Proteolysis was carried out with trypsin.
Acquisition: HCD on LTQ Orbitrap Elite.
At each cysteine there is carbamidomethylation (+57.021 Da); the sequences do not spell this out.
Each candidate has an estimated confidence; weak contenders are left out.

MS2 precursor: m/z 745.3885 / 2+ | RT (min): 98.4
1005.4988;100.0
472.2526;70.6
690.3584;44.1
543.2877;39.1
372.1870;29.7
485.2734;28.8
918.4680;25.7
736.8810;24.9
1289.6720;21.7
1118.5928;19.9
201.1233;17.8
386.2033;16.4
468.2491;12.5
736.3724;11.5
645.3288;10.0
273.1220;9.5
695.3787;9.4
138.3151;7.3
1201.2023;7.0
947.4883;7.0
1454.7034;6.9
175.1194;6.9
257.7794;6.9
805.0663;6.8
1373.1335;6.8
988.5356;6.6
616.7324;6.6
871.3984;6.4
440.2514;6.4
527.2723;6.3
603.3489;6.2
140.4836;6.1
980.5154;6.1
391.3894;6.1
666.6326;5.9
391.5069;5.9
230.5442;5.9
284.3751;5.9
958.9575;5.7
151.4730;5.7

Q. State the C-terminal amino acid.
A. Arginine, symbol R.

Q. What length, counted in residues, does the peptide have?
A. 13 residues in total.

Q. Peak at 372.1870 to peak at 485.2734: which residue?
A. Taking the difference yields 113.0864, in agreement with leucine or isoleucine (L/I), residue mass 113.0841.

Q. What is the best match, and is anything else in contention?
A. VTGNISK[Succinyl]FAPEAR, probability 99%

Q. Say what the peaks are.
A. 1005.50 = y8 | 472.25 = y4 | 690.36 = y6 | 543.29 = y5 | 372.19 = b4 | 485.27 = b5 | 918.47 = y7 | 736.88 = parent-NH3++ | 1289.67 = y11 | 1118.59 = y9 | 201.12 = b2 | 386.20 = internal TGNI | 468.25 = b5-NH3 | 736.37 = parent-H2O++ | 645.33 = y11++ | 273.12 = internal TGN | 947.49 = b8 | 175.12 = y1

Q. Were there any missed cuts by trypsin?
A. Missed cleavages: none.